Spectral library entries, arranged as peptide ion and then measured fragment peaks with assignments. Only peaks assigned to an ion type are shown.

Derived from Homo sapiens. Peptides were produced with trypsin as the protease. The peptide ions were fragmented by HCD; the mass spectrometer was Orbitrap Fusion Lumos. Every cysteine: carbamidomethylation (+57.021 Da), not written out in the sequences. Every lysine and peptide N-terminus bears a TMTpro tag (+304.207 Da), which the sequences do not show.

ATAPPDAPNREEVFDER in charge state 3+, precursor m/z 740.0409
175.1189 24 y1
286.1510 3 y2-H2O
287.1349 5 y2-NH3
304.1614 100 y2
305.2142 4 cleaved tag
310.1397 5 int(PPD)
376.2516 9 b1
477.2996 9 b2
520.3412 4 a3
530.3260 3 b3-H2O
548.3365 31 b3
637.2935 3 y10-NH3^2+
665.3245 4 y5
672.8171 4 y11-NH3^2+
681.3253 56 y11^2+
794.3659 3 y6
827.3789 3 y14-NH3^2+
827.8805 4 y14-NH3^2+ isotope
835.8906 3 y14^2+
836.3928 5 y14^2+ isotope
857.4681 23 b6
957.9779 19 b15^2+
958.4799 40 b15^2+ isotope
1273.5800 4 y10-NH3
1361.6447 3 y11
1362.6437 4 y11 isotope
How sure: 0.99

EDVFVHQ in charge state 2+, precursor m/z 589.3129
110.0715 61 imm H
120.0810 13 imm F
147.0766 12 y1
209.1397 2 int(VH-CO)
237.1346 7 int(VH)
266.1249 8 y2-H2O
267.1089 3 y2-NH3
284.1354 49 y2
305.2146 1 cleaved tag
383.2039 4 y3
434.2574 5 b1
516.2780 5 b6^2+
530.2722 3 y4
549.2846 31 b2
580.3073 1 prec-H2O^2+
580.8002 2 prec-NH3^2+
620.3582 3 a3
629.3406 2 y5
648.3528 51 b3
767.4260 13 a4
795.4207 100 b4
866.4941 13 a5
894.4888 63 b5
How sure: 0.99